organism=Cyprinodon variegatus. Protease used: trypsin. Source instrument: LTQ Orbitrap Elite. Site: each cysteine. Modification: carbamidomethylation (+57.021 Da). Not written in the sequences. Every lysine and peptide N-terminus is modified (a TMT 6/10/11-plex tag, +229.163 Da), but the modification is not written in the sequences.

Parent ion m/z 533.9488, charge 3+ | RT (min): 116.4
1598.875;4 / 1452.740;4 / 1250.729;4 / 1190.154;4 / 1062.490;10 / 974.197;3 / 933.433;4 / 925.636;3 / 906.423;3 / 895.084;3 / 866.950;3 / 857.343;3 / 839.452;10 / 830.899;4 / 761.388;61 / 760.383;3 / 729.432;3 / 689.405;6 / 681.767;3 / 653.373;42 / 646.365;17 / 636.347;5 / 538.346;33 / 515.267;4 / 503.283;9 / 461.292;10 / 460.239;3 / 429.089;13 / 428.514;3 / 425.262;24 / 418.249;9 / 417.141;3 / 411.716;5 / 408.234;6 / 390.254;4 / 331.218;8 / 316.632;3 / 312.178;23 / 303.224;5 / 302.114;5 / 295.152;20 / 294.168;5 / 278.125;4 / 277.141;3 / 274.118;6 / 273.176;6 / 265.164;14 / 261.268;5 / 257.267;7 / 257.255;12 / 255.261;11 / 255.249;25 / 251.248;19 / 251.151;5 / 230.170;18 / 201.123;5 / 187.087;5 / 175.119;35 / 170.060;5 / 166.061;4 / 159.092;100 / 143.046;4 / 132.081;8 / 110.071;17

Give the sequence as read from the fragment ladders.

At charge 3+, a precursor m/z of 533.9488 gives a neutral mass of 1598.825 Da.

The y ions, taken from the C-terminus, build up from water plus a proton (19.018):
y1 175.119: +156.101 = R
y2 312.178: +137.059 = H
y3 425.262: +113.084 = L/I
y4 538.346: +113.084 = L/I
y5 653.373: +115.027 = D
y6 839.452: +186.079 = W
From the final y ion to the full peptide (MH+): 760.38 = a gap (residues unknown)

The b ladder begins at 1.007 (a proton) and is read from the N-terminus:
b1 331.218: +330.211 = T with the terminal +229.16
b2 418.249: +87.031 = S
b4 646.365: +228.116 = a gap that fits D + L/I, or E + V (order open)
b5 761.388: +115.023 = D
b7 1062.490: +301.102 = a gap that fits D + W (order open)

What the steps support is TS{228.116}DWDLLHR; they leave the rest open. Mass does not tell L from I, so L stands for either.

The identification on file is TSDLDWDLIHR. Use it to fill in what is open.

The gap of 228.116 is DL, calculated 228.111.
The whole peptide comes to 1598.826 Da, against 1598.825 measured.

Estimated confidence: near certain, 99%
Interpreted peaks:
* 110.071 = H immonium
* 159.092 = W immonium
* 175.119 = y1
* 230.170 = tag ion
* 251.151 = internal IH
* 274.118 = internal DW-CO
* 294.168 = y2-H2O
* 295.152 = y2-NH3
* 302.114 = internal DW
* 303.224 = a1
* 312.178 = y2
* 331.218 = b1
* 390.254 = a2
* 408.234 = y3-NH3
* 411.716 = y6-NH3 2+
* 417.141 = internal DWD
* 418.249 = b2
* 425.262 = y3
* 515.267 = b3-H2O
* 538.346 = y4
* 636.347 = y5-NH3
* 646.365 = b4
* 653.373 = y5
* 761.388 = b5
* 839.452 = y6
* 1062.490 = b7